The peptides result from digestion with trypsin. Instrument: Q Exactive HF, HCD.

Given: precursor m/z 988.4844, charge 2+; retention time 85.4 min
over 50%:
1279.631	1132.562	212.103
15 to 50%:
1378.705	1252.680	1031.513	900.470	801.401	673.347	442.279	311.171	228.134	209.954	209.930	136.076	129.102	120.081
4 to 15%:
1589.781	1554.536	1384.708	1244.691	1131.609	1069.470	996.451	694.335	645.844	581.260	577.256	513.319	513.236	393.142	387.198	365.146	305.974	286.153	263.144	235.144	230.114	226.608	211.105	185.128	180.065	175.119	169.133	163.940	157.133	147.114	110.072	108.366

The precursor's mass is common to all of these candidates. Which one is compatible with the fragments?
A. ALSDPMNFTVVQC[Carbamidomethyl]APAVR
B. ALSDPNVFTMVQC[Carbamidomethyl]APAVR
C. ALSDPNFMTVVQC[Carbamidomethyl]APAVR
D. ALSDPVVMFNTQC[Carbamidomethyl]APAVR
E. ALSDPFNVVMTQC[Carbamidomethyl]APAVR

B
Matches (b and y ions) = 8 for A, 12 for B, 9 for C, 7 for D and 8 for E.

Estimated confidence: 90%
Annotation: 120.081 = imm F; 157.133 = a(2); 175.119 = y(1); 185.128 = b(2); 212.103 = PN internal; 228.134 = VQ internal; 311.171 = PNV internal; 442.279 = y(4); 513.319 = y(5); 581.260 = b(6)-NH3; 673.347 = y(6); 801.401 = y(7); 900.470 = y(8); 1031.513 = y(9); 1132.562 = y(10); 1279.631 = y(11); 1378.705 = y(12); 1589.781 = y(14)